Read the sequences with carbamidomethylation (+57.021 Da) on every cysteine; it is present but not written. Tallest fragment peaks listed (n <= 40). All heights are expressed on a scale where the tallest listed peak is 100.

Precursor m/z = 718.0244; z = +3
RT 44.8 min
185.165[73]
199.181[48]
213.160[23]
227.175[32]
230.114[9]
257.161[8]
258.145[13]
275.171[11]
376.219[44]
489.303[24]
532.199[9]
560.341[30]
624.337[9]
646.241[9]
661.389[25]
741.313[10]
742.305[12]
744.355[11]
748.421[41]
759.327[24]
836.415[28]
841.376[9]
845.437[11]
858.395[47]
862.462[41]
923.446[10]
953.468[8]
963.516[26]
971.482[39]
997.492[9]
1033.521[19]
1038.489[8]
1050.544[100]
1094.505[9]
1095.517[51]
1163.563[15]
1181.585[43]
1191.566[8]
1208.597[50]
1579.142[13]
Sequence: LVSGSGGADNLMSTNSTALTQK, probability 0.99
PTMs: none
Elemental formula: C87H150N26O35S
Monoisotopic mass: 2151.0478 Da
Share of listed intensity explained: 66%
Bonds covered: 13 of 21
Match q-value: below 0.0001
Source protein: Coatomer subunit delta (A0A5K4F7M2)
Taxon: Schistosoma mansoni
Observed mass: 2151.051 Da
Fragment ions: 185.17 a2, 213.16 b2, 230.11 TQ internal, 257.16 y2-H2O, 258.15 y2-NH3, 275.17 y2, 376.22 y3, 489.30 y4, 560.34 y5, 661.39 y6, 744.36 b9, 748.42 y7, 841.38 b10-NH3, 845.44 y8-NH3, 858.40 b10, 862.46 y8, 953.47 b11-H2O, 963.52 y9, 971.48 b11, 1033.52 y10-NH3, 1050.54 y10, 1163.56 y11-H2O, 1181.59 y11

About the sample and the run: In terms of species, the sample is from Schistosoma mansoni. The sample was digested using trypsin.